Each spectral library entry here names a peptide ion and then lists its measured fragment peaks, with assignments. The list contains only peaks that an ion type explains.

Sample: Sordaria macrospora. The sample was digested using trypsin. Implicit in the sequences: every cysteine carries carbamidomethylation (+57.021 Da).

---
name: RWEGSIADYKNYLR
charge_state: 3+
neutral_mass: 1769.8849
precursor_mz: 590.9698
mzs: [136.076,157.108,158.092,159.076,175.119,187.070,271.176,278.111,288.203,292.165,338.691,451.267,472.229,529.250,548.285,565.309,585.298,588.291,598.273,616.283,676.376,693.406,701.370,729.369,799.393,800.405,856.469,898.410,915.432,954.475,971.499,1025.512,1042.530,1078.496]
intensities: [35,3,3,2,15,1,1,1,4,6,2,12,4,5,7,76,4,3,10,39,1,44,12,27,3,12,47,9,100,1,29,2,22,13]
ion: ["Imm-Y","y1-H2O","y1-NH3","internal EG-CO","y1","internal EG","y2-NH3","internal NY","y2","internal YK","y5-NH3²⁺","y3","b3","b4","y4-NH3","y4","precursor-NH3³⁺","a5","b5-H2O","b5","y5-NH3","y5","a6","b6","y13-NH3²⁺","b7","y6","b8-NH3","b8","y7-NH3","y7","y8-NH3","y8","b9"]
ID confidence: almost certain

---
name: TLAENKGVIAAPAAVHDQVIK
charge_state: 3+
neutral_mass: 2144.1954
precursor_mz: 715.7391
mzs: [169.097,187.144,201.087,215.139,240.134,243.145,260.198,270.183,286.176,339.201,341.219,370.208,381.148,415.216,419.739,463.770,480.219,487.325,499.290,591.288,602.351,739.410,813.444,838.477,909.516,926.530,980.546,997.565,1051.584,1068.595,1077.607,1148.649,1219.666]
intensities: [5,28,1,11,9,2,4,1,2,2,1,2,1,1,1,1,2,2,1,2,7,26,18,10,14,7,13,2,2,9,100,12,6]
ion: ["internal AP","a2","internal AE","b2","internal AAP","internal NK","y2","internal GVI","b3","internal PAAV","internal QVI","y6²⁺","internal HDQ","b4","y7²⁺","b9²⁺","internal VHDQ","y4","b10²⁺","internal PAAVHD","y5","y6","b8","y7","y8","b9","y9","b10","b11-NH3","b11","y10","y11","y12"]
ID confidence: almost certain

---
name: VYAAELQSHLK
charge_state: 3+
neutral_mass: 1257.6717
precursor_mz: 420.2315
mzs: [101.071,102.055,110.072,115.087,129.102,130.086,136.076,143.081,147.113,173.092,201.087,207.113,215.139,223.154,225.098,225.123,235.108,235.144,242.149,243.134,251.150,260.197,263.138,272.124,306.146,334.176,338.182,363.219,385.208,397.255,427.740,435.187,463.258,466.242,484.288,594.337,595.322,612.346,707.417,725.432,836.457,837.443,854.471,907.502,925.506,996.550]
intensities: [5,8,4,19,7,6,100,22,8,7,11,24,4,1,6,1,17,48,2,1,6,7,12,14,4,3,7,5,2,8,4,3,8,4,26,5,10,21,3,39,21,2,28,2,28,19]
ion: ["Imm-Q","Imm-E","Imm-H","internal AA-CO","y1-H2O","y1-NH3","Imm-Y","internal AA","y1","internal AE-CO","internal AE","internal YA-CO","internal EL-CO","internal HL-CO","internal SH","internal EL-H2O","internal YA","a2","internal LQ","internal EL","internal HL","y2","b2","internal AAE","internal YAA","b3","internal SHL","y6²⁺","internal AAEL","y3","y7²⁺","internal YAAE","y8²⁺","internal LQSH","y4","y5-H2O","y5-NH3","y5","y6-H2O","y6","y7-H2O","y7-NH3","y7","y8-H2O","y8","y9"]
ID confidence: almost certain